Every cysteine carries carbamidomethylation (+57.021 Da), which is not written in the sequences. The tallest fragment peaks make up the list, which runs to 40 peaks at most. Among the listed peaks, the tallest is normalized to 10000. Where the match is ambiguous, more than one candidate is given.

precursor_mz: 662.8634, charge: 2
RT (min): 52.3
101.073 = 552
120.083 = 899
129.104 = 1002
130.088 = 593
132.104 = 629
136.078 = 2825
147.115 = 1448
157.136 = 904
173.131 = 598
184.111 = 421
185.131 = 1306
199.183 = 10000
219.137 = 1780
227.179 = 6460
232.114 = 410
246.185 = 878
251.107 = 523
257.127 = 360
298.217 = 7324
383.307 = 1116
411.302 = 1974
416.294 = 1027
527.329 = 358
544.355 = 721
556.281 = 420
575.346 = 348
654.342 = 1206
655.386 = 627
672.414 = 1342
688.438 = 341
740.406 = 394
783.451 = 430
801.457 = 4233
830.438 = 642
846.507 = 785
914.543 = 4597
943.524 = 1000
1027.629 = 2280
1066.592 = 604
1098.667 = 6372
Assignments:
mz,ion
132.104,y1
219.137,y2
830.438,b8
943.524,b9
654.342,parent-NH3^2
136.078,imm(Y)
Suggested sequence: SKISGEEVLYSI (90%)
Calculated mass: 1323.6922 Da; Precursor mass error: +15.1 ppm; Intensity explained: 12%; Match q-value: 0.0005; From protein: Anaerobic ribonucleoside-triphosphate reductase-activating protein (nrdG, A0A1D2LJR9); Order not fixed by the main ion series: S1-V8

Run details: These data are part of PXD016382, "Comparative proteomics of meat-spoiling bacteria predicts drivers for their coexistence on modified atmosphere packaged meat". Sample conditions: material: bacterial cells; medium: meat simulation medium; time: exponential growth phase. Protein digestion was performed with trypsin. Instrument: Q Exactive HF-X, HCD.